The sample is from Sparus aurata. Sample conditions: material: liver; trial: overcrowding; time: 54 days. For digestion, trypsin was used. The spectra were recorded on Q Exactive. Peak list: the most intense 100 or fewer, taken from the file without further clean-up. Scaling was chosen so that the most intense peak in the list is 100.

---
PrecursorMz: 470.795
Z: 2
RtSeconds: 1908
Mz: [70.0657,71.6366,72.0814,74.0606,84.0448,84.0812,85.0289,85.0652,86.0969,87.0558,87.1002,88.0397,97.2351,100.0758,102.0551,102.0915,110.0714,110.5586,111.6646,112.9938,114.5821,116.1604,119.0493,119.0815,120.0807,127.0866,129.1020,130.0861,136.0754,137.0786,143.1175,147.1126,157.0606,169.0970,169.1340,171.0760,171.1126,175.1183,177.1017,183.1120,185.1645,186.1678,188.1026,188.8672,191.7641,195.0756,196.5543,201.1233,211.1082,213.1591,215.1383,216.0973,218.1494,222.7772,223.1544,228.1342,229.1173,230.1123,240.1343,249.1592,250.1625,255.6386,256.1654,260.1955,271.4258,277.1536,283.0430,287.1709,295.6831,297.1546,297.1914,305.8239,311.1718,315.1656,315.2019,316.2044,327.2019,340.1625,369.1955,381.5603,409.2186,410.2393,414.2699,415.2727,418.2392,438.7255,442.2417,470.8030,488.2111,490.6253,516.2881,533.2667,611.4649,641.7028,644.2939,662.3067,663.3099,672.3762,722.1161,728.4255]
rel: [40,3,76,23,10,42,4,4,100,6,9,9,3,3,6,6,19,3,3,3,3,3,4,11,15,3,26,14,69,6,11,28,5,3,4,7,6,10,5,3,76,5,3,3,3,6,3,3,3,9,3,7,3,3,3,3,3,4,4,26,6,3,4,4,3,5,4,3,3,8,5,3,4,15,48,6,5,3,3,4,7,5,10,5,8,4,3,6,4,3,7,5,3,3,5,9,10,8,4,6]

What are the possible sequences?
{"VINTVVPAK": 0.99}

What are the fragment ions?
70.0657 (Imm-P) | 72.0814 (Imm-V) | 74.0606 (Imm-T) | 84.0812 (Imm-K-NH3) | 86.0969 (Imm-L/I) | 87.0558 (Imm-N) | 87.1002 (Imm-L/I M+1) | 129.1020 (y1-H2O) | 130.0861 (y1-NH3) | 147.1126 (y1) | 169.0970 (internal-PA) | 185.1645 (a2) | 186.1678 (a2 M+1) | 188.1026 (internal-NT-CO) | 201.1233 (y2-NH3) | 213.1591 (b2) | 216.0973 (internal-NT) | 218.1494 (y2) | 228.1342 (internal-IN) | 297.1546 (internal-NTV-H2O) | 297.1914 (y3-H2O) | 315.1656 (internal-NTV) | 315.2019 (y3) | 316.2044 (y3 M+1) | 327.2019 (b3) | 410.2393 (b4-H2O) | 414.2699 (y4) | 415.2727 (y4 M+1) | 728.4255 (y7)